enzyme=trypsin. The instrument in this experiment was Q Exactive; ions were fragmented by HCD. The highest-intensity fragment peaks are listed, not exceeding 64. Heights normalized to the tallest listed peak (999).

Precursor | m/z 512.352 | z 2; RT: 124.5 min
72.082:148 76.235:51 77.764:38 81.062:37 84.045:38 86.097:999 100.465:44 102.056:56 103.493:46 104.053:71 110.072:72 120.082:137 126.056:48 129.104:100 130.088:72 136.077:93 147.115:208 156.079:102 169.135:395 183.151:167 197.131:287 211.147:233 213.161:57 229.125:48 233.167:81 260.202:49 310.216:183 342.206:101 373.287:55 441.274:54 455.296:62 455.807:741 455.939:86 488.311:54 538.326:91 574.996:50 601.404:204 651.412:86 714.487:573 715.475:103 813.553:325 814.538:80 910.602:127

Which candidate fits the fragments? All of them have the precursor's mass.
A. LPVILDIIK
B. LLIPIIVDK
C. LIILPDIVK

Answer: A (LPVILDIIK). Looking at matched b and y ions, we get 12 for A, 3 for B and 3 for C.

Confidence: confident
Peak assignments:
y1 147.115
y2 260.202
y3 373.287
y4 488.311
y5 601.404
y6 714.487
y7 813.553
y8 910.602
y8(2+) 455.807
b2 211.147
b3 310.216
b6 651.412
y1-H2O 129.104
y1-NH3 130.088
a2 183.151
internal PV-CO 169.135
internal PV 197.131
internal VI 213.161
internal ILD 342.206
internal VILD 441.274
internal PVILD 538.326
imm(V) 72.082
imm(L/I) 86.097